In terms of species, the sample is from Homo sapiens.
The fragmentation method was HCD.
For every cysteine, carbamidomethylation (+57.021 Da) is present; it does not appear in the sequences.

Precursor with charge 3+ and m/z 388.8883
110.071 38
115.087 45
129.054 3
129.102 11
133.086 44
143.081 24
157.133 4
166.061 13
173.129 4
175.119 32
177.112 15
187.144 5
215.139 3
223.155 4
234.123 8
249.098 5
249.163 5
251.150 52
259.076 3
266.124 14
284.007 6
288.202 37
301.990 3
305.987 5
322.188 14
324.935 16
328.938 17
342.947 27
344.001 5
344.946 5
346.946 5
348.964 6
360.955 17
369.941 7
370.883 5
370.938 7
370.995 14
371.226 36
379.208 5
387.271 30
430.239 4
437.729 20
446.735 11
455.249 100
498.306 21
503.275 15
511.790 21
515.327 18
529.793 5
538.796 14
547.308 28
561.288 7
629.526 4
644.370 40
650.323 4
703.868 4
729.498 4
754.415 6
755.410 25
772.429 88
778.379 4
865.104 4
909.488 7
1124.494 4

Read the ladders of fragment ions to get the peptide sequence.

The precursor is at m/z 388.8883, its charge is 3+, and its neutral mass is 1163.643 Da.

y series, read from the C-terminus, starting from water plus a proton (19.018):
y1 175.119: +156.101 = R
y2 288.202: +113.083 = L/I
y3 387.271: +99.069 = V
y4 515.327: +128.056 = Q
y5 644.370: +129.043 = E
y6 772.429: +128.059 = Q
y7 909.488: +137.059 = H
End of the y ladder to MH+: 255.16 = possibly R + V (order not shown)

b series, read from the N-terminus, starting from a proton (1.007):
b2 143.081: +142.074 = a mass that would fit A + A
b? 650.323: +507.242 = a gap, left open
b? 778.379: +128.056 = Q
Taking water and the last b ion from MH+ leaves 368.26 = a gap, left open

The complement of y 909.488 lies 113.09 from b 143.081: L/I

From these steps alone: [142.074]LHQEQVLR. Leu and Ile weigh the same, so both are written L.

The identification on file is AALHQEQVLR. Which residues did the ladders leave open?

142.074: AA, 142.074 by calculation
Total: 1163.641 Da calculated, 1163.643 Da from the precursor.

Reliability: firm, 99%
Fragment assignments: 175.119 y1, 288.202 y2, 387.271 y3, 515.327 y4, 644.370 y5, 772.429 y6, 909.488 y7, 455.249 y7(2+), 511.790 y8(2+), 547.308 y9(2+), 143.081 b2, 650.323 b6, 778.379 b7, 498.306 y4-17, 754.415 y6-18, 446.735 y7-17(2+), 538.796 y9-17(2+), 503.275 b5-18, 115.087 a2, 223.155 LH-28 internal, 251.150 LH internal, 266.124 HQ internal, 322.188 ALH internal, 379.208 LHQ internal, 110.071 immonium H